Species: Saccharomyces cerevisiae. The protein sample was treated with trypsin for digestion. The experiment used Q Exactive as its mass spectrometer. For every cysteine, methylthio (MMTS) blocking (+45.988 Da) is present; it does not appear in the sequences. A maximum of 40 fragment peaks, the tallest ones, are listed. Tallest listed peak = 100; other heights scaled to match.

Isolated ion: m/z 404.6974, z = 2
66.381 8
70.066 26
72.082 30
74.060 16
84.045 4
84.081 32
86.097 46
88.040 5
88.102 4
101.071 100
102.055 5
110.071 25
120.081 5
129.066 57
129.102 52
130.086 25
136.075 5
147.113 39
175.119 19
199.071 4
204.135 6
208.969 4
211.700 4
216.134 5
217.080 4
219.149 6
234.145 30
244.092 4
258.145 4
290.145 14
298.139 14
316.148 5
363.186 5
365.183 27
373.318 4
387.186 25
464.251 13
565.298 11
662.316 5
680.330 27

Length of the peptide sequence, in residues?
A total of 8 residues.

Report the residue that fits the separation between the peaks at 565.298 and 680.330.
The observed gap, 115.032, agrees with the residue mass of aspartate (D), 115.027.

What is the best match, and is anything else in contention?
GADTVMSK 99%

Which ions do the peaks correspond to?
immonium V at 72.082, immonium T at 74.060, immonium K-NH3 at 84.081, immonium D at 88.040, a2 at 101.071, b2 at 129.066, y1-H2O at 129.102, y1-NH3 at 130.086, y1 at 147.113, internal-DT-H2O at 199.071, y2-H2O at 216.134, internal-DT at 217.080, y2 at 234.145, b3 at 244.092, internal-DTV-H2O at 298.139, internal-DTV at 316.148, y3 at 365.183, internal-ADTV at 387.186, y4 at 464.251, y5 at 565.298, y6-H2O at 662.316, y6 at 680.330